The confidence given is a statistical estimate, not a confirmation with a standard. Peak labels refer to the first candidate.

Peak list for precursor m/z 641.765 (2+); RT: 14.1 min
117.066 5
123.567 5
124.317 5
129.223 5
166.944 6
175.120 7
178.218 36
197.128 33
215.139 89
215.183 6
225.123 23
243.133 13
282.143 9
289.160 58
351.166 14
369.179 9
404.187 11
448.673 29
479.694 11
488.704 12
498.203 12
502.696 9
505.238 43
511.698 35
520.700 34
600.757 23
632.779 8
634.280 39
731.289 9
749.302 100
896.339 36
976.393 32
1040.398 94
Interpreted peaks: 175.120 y1 +R, 289.160 y2 +N, 404.187 y3 +D, 505.238 y4 +T, 634.280 y5 +E, 749.302 y6 +D, 896.339 y7 +M[Oxidation], 448.673 y7²⁺, 1040.398 y9 +GS, 520.700 y9²⁺, 243.133 b2 +EI, 731.289 y6-H2O, 976.393 y9-CH4SO, 488.704 y9-CH4SO²⁺, 511.698 y9-H2O²⁺, 225.123 b2-H2O, 282.143 b3-H2O, 369.179 b4-H2O, 215.139 a2
Peptide candidates:
#1 EIGSM[Oxidation]DETDNR (high)
PTMs: oxidation on M5
Share of listed intensity explained: 79%
Observed mass: 1281.515 Da
Order not fixed by the main ion series: E1-I2, G3-S4

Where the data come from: Recorded for this sample: run type: standard; material: synthetic tryptic peptide pool. Fragmentation: HCD; instrument: Orbitrap Fusion ETD. No biological sample was used; the peptides were synthesised.